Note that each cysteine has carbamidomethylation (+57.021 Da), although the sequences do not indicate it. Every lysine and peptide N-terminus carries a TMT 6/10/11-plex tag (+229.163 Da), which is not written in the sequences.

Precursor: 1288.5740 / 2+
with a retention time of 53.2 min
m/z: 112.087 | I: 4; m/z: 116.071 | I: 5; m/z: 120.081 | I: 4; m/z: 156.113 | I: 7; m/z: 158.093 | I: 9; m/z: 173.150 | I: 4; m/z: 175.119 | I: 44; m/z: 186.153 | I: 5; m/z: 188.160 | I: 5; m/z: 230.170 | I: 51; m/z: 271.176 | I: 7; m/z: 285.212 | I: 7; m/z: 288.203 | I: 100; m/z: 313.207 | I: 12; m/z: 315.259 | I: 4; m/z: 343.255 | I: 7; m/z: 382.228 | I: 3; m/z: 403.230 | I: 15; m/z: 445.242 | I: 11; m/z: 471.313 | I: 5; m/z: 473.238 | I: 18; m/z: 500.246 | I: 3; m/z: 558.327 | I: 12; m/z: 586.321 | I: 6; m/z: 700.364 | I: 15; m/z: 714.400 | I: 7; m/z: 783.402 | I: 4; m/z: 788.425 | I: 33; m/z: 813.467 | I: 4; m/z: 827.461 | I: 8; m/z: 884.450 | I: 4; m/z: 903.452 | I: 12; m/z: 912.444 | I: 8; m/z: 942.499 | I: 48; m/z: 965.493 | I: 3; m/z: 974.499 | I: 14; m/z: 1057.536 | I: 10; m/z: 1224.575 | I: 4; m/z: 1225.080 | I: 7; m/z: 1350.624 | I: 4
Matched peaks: {"175.12": "y1 +R", "288.20": "y2 +I", "403.23": "y3 +D", "788.43": "y7", "903.45": "y8 +D", "1350.62": "y13", "158.09": "y1-NH3", "271.18": "y2-NH3", "500.25": "y4-NH3", "473.24": "b2-CH4SO", "586.32": "b3-CH4SO", "700.36": "b4-CH4SO", "112.09": "immonium R-NH3", "120.08": "immonium F", "230.17": "cleaved tag"}
Assignment: M(+15.99)CINM(+15.99)EWGAFGDDGTLNDIR (probable, 90%)
Modifications: oxidation on M1 and oxidation on M5
Molecular formula: C105[13C]4H167N28[15N]O37S3
Theoretical neutral mass: 2575.1344 Da
Share of listed intensity explained: 61%
Backbone bonds with an ion: 6 of 19
Observed mass: 2575.133 Da
Order not shown by the fragments: M1-W7, G8-D12, G14-N17

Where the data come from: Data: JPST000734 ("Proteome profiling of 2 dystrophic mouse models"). The biological source of the sample is Mus musculus. Sample conditions: strain: C57BL/6 background; material: tibialis anterior muscle; health: mixed: healthy and Duchenne muscular dystrophy models; multiplexed genotypes: wild type, mdx, mdx52 (3 mice each); fraction: IEF fraction 07. Proteolysis: trypsin. Run on Q Exactive, fragmented with HCD.